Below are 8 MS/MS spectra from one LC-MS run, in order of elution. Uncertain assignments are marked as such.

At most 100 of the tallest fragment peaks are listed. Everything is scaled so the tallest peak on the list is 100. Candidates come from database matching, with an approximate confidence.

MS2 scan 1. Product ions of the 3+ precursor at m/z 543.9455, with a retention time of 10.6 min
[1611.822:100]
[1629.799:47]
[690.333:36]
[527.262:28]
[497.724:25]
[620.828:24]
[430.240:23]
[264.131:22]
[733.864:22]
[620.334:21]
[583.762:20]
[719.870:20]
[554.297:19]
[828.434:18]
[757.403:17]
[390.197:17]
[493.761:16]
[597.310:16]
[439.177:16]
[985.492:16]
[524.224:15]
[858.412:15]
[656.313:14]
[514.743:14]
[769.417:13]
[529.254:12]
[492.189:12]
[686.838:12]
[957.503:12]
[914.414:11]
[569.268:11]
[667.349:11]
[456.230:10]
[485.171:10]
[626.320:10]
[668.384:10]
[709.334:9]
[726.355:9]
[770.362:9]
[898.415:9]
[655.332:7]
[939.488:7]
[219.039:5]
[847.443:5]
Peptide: EKKEEIFAQHGDAK, good, 90%
Formula: C71H112N20O24; Monoisotopic mass: 1628.8158 Da; Observed mass: 1628.815 Da
Fragment ions:
mz,ion
390.197,y4
527.262,y5
264.131,y5²⁺
726.355,y7
493.761,y9²⁺
686.838,y12²⁺
757.403,b6
620.828,b10²⁺
709.334,y7-NH3
626.320,b5-H2O
957.503,b8-H2O

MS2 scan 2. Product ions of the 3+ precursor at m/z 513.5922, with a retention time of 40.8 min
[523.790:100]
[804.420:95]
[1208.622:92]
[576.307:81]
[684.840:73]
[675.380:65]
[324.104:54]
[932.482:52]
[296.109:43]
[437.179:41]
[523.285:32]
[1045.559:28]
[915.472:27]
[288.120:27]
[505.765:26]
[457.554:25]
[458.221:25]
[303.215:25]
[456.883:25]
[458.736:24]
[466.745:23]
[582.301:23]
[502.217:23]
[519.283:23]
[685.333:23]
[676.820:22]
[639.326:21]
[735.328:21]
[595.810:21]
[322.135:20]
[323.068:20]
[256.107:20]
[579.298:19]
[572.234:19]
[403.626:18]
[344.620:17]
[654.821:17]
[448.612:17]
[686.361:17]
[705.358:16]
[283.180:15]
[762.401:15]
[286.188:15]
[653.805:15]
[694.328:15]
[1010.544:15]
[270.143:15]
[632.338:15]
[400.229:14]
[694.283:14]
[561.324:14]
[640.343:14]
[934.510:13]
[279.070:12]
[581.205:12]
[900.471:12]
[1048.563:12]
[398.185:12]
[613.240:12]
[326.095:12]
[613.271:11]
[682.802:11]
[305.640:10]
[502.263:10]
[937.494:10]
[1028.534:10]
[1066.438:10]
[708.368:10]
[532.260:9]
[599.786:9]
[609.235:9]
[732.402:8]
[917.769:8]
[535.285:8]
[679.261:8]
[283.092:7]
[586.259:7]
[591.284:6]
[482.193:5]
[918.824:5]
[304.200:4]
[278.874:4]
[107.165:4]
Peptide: GIC[Carbamidomethyl]YLQEVGTDKR, firm, 99%
Formula: C65H107N19O22S; Monoisotopic mass: 1537.7559 Da; Observed mass: 1537.755 Da
Fragment ions:
mz,ion
303.215,y2
519.283,y4
576.307,y5
675.380,y6
804.420,y7
932.482,y8
466.745,y8²⁺
1045.559,y9
523.285,y9²⁺
1208.622,y10
684.840,y11²⁺
286.188,y2-NH3
400.229,y3-H2O
502.263,y4-NH3
458.221,y8-NH3²⁺
1028.534,y9-NH3
595.810,y10-H2O²⁺

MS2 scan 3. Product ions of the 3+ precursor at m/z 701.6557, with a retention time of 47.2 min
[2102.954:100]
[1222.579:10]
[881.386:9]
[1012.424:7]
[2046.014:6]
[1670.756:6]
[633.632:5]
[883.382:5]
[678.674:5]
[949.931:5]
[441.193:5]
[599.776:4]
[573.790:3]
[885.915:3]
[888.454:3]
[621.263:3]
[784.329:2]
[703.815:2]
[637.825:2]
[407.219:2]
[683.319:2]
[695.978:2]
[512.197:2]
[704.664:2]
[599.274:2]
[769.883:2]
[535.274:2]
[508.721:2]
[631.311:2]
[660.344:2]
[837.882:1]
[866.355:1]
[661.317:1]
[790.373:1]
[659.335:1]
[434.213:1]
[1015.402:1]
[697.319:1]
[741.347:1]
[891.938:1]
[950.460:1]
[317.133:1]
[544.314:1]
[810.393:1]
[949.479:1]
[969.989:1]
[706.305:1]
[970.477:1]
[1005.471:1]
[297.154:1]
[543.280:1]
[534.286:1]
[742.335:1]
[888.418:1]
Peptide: GFEVDKETGKMPYEAMDR, good, 90%
Formula: C90H139N23O31S2; Monoisotopic mass: 2101.9449 Da; Observed mass: 2101.945 Da
Fragment ions:
mz,ion
621.263,y5
784.329,y6
881.386,y7
441.193,y7²⁺
1012.424,y8
599.274,y10²⁺
1670.756,y14
949.931,y16²⁺
1222.579,b11
888.418,b8-H2O
695.978,prec-NH3³⁺
2102.954,prec

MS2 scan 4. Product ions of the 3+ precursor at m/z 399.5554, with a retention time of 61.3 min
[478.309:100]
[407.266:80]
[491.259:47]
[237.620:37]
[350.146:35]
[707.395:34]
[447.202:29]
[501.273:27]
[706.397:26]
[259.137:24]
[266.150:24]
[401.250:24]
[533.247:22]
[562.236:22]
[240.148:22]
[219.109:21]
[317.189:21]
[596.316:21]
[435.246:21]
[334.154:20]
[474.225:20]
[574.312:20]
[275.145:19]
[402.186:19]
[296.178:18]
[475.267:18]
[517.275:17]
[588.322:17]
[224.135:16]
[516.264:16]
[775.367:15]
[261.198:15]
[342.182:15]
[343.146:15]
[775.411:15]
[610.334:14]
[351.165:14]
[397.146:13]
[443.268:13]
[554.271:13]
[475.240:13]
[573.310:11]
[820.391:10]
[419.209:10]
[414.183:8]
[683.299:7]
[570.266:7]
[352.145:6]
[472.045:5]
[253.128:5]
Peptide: TFKNPMAFLK, good, 90%
Formula: C57H89N13O13S; Monoisotopic mass: 1195.6424 Da; Observed mass: 1195.644 Da
Fragment ions:
mz,ion
407.266,y3
478.309,y4
706.397,y6
491.259,b4
588.322,b5
474.225,b4-NH3
237.620,b4-NH3²⁺
343.146,int(NPM)
414.183,int(NPMA)

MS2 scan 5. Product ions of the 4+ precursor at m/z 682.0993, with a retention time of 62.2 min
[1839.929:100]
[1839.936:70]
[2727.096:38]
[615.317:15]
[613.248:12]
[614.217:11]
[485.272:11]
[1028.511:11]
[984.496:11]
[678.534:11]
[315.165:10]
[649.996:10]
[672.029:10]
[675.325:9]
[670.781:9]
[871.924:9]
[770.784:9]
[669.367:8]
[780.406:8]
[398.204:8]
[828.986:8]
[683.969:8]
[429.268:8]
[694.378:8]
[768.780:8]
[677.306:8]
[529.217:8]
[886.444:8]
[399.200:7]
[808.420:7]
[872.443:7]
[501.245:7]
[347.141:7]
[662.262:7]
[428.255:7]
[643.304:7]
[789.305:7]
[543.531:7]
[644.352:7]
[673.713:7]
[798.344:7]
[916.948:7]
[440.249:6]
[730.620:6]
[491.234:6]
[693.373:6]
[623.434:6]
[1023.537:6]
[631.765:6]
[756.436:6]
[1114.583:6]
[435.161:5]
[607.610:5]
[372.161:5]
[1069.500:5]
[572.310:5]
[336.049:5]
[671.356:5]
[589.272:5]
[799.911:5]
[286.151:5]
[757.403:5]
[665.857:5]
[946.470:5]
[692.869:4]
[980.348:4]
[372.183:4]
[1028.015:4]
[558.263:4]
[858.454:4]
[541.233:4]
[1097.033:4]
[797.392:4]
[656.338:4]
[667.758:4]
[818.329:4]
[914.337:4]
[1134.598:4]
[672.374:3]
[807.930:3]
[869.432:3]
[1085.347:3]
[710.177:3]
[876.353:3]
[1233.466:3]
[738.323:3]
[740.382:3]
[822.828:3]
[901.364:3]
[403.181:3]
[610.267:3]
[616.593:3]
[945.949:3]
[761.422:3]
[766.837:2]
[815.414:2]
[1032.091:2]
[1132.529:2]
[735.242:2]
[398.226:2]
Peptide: SQWVGISGAPETQSFSIHGPLRNEK, good, 90%
Formula: C120H185N35O38; Monoisotopic mass: 2724.3620 Da; Observed mass: 2724.368 Da
Fragment ions:
mz,ion
756.436,y6
692.869,y12²⁺
1839.936,y16
984.496,y18²⁺
1028.015,y19²⁺
501.245,b4
558.263,b5
671.356,b6
815.414,b8
886.444,b9
372.183,y3-H2O
398.226,y7-H2O²⁺
541.233,b5-NH3
740.382,b7-H2O
797.392,b8-H2O
693.373,y12²⁺+i

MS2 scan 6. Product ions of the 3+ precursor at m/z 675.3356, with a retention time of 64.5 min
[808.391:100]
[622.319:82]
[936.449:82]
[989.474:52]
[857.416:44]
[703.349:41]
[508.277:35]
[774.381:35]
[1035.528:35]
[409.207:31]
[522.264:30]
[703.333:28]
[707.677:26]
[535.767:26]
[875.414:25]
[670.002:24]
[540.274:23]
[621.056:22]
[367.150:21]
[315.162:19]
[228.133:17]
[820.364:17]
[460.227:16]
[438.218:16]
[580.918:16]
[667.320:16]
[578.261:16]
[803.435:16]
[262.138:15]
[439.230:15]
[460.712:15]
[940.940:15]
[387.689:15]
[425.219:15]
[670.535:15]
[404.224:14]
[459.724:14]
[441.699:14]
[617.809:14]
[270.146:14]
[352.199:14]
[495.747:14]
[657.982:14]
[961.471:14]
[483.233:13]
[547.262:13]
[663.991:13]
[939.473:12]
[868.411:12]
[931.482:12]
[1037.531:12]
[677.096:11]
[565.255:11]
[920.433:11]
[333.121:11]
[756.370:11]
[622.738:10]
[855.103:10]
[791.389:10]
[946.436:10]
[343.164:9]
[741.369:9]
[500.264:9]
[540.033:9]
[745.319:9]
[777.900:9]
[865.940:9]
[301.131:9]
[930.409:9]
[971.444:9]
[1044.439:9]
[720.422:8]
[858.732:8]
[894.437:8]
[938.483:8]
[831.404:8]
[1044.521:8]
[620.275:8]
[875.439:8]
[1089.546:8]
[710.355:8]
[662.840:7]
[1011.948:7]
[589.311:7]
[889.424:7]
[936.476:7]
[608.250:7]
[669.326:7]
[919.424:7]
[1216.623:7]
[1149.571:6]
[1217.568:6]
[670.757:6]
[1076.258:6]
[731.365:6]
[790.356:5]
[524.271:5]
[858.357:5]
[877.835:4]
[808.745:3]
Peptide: HLTSTYATNVQWNVFDK, firm, 99%
Formula: C92H134N24O28; Monoisotopic mass: 2022.9799 Da; Observed mass: 2022.985 Da
Fragment ions:
mz,ion
262.138,y2
409.207,y3
508.277,y4
622.319,y5
808.391,y6
936.449,y7
1035.528,y8
1149.571,y9
352.199,b3
439.230,b4
540.274,b5
703.333,b6
774.381,b7
387.689,b7²⁺
875.414,b8
438.218,b8²⁺
989.474,b9
919.424,y7-NH3
459.724,y7-H2O²⁺
460.227,y7-NH3²⁺
522.264,b5-H2O
343.164,b6-H2O²⁺
756.370,b7-H2O
857.416,b8-H2O
971.444,b9-H2O
535.767,b10-H2O²⁺
961.471,a9
669.326,prec-H2O³⁺
228.133,int(VQ)
301.131,int(WN)
547.262,int(WNVF)

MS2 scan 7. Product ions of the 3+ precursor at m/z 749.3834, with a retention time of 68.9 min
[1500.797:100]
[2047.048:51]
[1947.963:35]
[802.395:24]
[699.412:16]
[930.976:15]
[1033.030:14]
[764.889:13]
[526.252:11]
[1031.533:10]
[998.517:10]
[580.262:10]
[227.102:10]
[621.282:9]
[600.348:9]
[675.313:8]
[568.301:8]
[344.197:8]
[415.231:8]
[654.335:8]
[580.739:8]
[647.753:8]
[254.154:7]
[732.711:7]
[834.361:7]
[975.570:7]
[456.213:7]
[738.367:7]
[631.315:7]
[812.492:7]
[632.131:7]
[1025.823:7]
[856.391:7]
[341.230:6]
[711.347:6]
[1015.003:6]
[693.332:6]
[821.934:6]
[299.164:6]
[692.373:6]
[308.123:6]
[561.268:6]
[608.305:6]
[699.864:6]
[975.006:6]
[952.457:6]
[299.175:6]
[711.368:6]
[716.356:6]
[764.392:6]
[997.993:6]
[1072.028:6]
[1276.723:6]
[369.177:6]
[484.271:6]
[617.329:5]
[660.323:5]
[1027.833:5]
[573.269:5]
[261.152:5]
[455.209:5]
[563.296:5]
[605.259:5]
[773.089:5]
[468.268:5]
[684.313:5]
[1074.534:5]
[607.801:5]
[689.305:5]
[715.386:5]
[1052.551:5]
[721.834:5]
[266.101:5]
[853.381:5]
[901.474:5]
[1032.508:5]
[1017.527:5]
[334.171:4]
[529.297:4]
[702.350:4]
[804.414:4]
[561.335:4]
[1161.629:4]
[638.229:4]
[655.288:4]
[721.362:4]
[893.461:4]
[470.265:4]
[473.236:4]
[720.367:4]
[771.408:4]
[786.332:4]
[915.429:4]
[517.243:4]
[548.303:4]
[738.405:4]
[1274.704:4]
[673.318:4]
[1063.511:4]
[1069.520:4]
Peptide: AQVSGYLEAIYVKEGDYVNK, good, 90%
Formula: C102H156N24O33; Monoisotopic mass: 2245.1267 Da; Observed mass: 2245.128 Da
Fragment ions:
mz,ion
261.152,y2
952.457,y8
607.801,y10²⁺
699.864,y12²⁺
764.392,y13²⁺
930.976,y16²⁺
1947.963,y17
2047.048,y18
299.175,b3
621.282,y5-NH3
893.461,y15-H2O²⁺
1015.003,y18-H2O²⁺
369.177,b4-NH3
702.350,b7-NH3
308.123,int(SGY)
608.305,y10²⁺+i

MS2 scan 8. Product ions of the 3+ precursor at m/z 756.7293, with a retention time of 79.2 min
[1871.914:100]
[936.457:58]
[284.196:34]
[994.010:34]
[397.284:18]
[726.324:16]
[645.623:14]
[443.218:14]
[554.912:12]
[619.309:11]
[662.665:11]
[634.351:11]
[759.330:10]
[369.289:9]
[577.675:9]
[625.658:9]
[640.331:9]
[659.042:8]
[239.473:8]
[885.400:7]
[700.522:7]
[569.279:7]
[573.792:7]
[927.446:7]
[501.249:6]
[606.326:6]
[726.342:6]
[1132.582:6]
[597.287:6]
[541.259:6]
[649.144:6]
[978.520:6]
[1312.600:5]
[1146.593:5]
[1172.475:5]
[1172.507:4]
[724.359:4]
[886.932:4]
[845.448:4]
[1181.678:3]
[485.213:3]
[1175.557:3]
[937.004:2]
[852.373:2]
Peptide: VALIDC[Carbamidomethyl]VTLWLTNFFVDNK, tentative, 50%
Observed mass: 2267.166 Da
Fragment ions:
mz,ion
1871.914,y15
936.457,y15²⁺
284.196,b3
397.284,b4
927.446,y15-H2O²⁺

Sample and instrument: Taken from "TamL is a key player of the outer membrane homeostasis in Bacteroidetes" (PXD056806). Sample from Flavobacterium johnsoniae. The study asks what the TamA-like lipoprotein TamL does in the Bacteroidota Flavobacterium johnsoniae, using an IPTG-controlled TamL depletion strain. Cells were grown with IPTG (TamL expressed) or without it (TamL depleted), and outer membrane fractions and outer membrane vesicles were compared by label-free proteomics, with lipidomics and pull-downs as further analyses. Conditions of this sample: medium: CYE medium. The proteins underwent trypsin digestion. Spectra were acquired on timsTOF Pro.